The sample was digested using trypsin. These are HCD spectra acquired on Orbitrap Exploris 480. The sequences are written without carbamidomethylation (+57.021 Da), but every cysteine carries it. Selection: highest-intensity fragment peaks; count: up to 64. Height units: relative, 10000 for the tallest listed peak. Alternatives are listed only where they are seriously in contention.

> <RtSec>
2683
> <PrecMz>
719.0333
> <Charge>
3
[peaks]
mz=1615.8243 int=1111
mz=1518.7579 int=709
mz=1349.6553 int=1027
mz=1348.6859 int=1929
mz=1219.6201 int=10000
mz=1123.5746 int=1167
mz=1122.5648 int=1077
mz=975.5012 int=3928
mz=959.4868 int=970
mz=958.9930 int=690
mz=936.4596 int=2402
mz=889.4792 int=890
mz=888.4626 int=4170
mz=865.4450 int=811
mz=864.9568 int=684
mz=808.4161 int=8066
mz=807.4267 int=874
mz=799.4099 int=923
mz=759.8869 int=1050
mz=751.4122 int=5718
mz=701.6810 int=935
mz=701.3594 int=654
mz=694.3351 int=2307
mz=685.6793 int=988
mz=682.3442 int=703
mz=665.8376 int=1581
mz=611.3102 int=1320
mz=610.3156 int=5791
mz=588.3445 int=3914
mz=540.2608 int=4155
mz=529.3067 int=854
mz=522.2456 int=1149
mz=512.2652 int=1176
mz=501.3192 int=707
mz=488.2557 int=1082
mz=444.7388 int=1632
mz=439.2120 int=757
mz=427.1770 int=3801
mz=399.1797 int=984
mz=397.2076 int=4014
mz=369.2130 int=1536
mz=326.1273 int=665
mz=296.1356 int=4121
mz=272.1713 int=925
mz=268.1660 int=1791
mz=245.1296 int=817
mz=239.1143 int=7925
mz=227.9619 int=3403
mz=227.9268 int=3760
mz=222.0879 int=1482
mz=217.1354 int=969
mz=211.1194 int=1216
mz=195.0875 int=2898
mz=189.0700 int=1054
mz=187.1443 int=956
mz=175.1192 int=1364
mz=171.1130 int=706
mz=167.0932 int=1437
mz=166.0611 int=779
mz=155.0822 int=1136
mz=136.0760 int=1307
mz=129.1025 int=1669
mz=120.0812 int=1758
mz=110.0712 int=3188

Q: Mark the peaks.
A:
175.12	y1
501.32	y4
588.34	y5
751.41	y6
888.46	y7
444.74	y7++
975.50	y8
488.26	y8++
1122.56	y9
1219.62	y10
610.32	y10++
1518.76	y13
759.89	y13++
1615.82	y14
808.42	y14++
864.96	y15++
958.99	y17++
239.11	b2
296.14	b3
427.18	b4
540.26	b5
694.34	b7
807.43	b8
936.46	b9
665.84	y11-H2O++
799.41	y14-H2O++
522.25	b5-H2O
211.12	a2
399.18	a4
512.27	a5
155.08	int. PG
167.09	int. HG-CO
171.11	int. GL
189.07	int. GM
195.09	int. HG
217.14	int. PF-CO
245.13	int. PF
268.17	int. LPG
326.13	int. HGM
397.21	int. PGLE
439.21	int. HGML
110.07	immonium H
120.08	immonium F
136.08	immonium Y
959.49	y17++ isotope
1123.57	y9 isotope

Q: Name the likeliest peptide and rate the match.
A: THGMLPGLEPFSHYSLNVR - 99%

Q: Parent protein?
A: Neuronal cell adhesion molecule (Nrcam, A0AAX6QSS5, Heterocephalus glaber), residues 911 to 929; it is shared, with other genes numbering 1.